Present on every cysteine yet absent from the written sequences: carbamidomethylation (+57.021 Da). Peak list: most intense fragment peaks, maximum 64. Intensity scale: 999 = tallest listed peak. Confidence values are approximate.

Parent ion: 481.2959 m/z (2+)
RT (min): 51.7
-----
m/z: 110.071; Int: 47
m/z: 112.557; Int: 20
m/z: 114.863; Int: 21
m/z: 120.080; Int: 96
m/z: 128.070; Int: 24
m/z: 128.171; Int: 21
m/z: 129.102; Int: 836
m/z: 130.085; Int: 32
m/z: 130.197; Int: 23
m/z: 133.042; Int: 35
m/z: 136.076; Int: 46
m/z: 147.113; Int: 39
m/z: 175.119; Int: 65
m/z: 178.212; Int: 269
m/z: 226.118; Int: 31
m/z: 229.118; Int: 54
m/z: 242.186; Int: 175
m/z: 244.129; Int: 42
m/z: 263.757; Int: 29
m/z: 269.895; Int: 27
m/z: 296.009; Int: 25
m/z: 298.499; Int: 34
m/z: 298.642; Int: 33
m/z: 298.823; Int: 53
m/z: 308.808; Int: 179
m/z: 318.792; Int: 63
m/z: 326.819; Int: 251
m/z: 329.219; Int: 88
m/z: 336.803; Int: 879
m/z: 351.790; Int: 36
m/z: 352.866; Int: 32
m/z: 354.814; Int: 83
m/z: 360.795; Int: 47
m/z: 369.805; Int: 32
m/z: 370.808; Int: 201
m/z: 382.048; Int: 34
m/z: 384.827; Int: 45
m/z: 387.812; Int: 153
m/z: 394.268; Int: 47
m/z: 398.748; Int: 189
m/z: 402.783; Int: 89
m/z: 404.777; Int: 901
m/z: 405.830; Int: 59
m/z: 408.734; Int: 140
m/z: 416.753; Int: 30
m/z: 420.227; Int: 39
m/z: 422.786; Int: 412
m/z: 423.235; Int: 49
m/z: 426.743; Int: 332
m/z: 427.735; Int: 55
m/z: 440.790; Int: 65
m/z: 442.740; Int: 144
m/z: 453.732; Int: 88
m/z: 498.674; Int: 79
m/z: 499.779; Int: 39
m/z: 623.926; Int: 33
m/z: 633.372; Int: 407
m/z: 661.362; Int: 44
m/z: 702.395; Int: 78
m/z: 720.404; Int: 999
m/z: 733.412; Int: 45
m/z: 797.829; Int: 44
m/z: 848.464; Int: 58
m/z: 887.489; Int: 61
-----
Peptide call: LKSPITFR
Est. probability: 75%
Neutral mass: 960.577 Da
Fragment ions: 120.080 [immonium F]; 175.119 [y(1)+]; 242.186 [b(2)+]; 329.219 [b(3)+]; 423.235 [y(3)+]; 633.372 [y(5)+]; 702.395 [y(6)-H2O+]; 720.404 [y(6)+]

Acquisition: Species of origin: Macaca mulatta. The sample: material: depleted plasma; health: cortical injury of primary motor cortex; time: 14 days after injury (before second infusion). Protease for the digest: trypsin. The spectra come from Orbitrap Fusion Lumos, and fragmentation was by HCD.